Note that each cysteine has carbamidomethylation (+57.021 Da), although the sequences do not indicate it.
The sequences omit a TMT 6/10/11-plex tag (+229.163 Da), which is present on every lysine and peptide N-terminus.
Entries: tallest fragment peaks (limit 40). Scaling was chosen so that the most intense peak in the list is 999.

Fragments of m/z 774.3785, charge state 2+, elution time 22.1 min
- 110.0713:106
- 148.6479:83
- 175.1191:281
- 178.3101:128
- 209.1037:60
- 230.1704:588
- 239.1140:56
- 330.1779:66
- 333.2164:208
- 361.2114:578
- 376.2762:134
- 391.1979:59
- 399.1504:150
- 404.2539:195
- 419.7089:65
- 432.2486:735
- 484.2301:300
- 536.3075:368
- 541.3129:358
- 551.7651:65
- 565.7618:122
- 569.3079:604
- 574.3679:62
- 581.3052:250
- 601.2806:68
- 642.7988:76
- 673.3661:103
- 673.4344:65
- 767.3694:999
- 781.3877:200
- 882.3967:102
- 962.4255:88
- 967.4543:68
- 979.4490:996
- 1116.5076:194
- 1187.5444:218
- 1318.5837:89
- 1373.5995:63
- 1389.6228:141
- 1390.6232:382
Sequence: MAHPDGEYATAR 99%
PTMs: only the fixed ones; Explained intensity: 81%; Cleavages seen: 10 of 11; Order taken from the database: T10-A11
Peaks accounted for: immonium H (110.0713), y1 (175.1191), internal-AH (209.1037), intact tag (230.1704), y3-NH3 (330.1779), a1 (333.2164), b1 (361.2114), internal-PDGE (399.1504), a2 (404.2539), b6++ (419.7089), b2 (432.2486), b7++ (484.2301), a3 (541.3129), b8++ (565.7618), b3 (569.3079), y5 (581.3052), b9++ (601.2806), b10-H2O++ (642.7988), y7 (767.3694), b5 (781.3877), y8 (882.3967), y9-NH3 (962.4255), b7 (967.4543), y9 (979.4490), y10 (1116.5076), y11 (1187.5444)

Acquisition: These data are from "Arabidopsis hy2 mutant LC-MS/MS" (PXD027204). Sample source (organism): Arabidopsis thaliana. The study asks how the phytochromobilin synthase gene HY2 takes part in the salt stress response of Arabidopsis. Seedlings of wild type (Col-4) and the hy2 mutant were treated with 200 mM NaCl or water (mock) for 5 h. Proteins were compared by TMT6-labelled quantitative proteomics with peptide pre-fractionation. Recorded for this sample: strain: Col-4; material: seedlings; genotype: wild type; medium: half-strength Murashige and Skoog, 1% sucrose, agar; fraction: 5. The proteins underwent trypsin digestion. Fragmentation by HCD; spectra measured on Orbitrap Fusion Lumos.